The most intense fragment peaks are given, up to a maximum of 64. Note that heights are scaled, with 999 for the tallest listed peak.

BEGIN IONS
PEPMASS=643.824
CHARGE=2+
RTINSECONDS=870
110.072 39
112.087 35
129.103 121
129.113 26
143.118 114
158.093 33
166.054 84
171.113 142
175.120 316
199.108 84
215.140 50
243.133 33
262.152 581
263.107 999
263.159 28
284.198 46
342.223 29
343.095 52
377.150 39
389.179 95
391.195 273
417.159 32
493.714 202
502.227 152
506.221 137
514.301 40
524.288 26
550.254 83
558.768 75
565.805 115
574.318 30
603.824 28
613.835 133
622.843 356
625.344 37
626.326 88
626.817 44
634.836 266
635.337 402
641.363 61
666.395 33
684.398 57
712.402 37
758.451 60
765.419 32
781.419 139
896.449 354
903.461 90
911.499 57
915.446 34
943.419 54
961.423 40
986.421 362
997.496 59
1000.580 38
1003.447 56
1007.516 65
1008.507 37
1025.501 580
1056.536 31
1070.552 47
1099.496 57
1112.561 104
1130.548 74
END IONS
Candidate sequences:
#1 GILPERDDESR - confident
Elemental formula: C52H87N17O21; Calculated monoisotopic mass: 1285.6262 Da; Intensity explained: 49%; Precursor neutral mass: 1285.633 Da
Ion assignments: 112.087 = imm(R-NH3); 129.113 = imm(R); 143.118 = a2; 158.093 = y1-NH3; 171.113 = b2; 175.120 = y1; 262.152 = y2; 284.198 = b3; 389.179 = y6++; 391.195 = y3; 493.714 = y8-NH3++; 502.227 = y8++; 506.221 = y4; 550.254 = y9-NH3++; 558.768 = y9++; 666.395 = b6; 781.419 = b7; 896.449 = b8; 986.421 = y8-NH3; 997.496 = a9; 1003.447 = y8; 1025.501 = b9; 1099.496 = y9-NH3

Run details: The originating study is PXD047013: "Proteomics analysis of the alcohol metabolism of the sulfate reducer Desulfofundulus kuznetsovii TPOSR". The sample analysed here came from Desulfofundulus sp. TPOSR. Recorded for this sample: strain: TPOSR (DSM 110707); genome: GCF_011393055.1; material: cells; treatment: lactate (20 mM) as electron donor; time: mid-exponential phase. Digestion of the proteins employed trypsin. The fragmentation method was HCD, and the measurements were made on Orbitrap Exploris 480.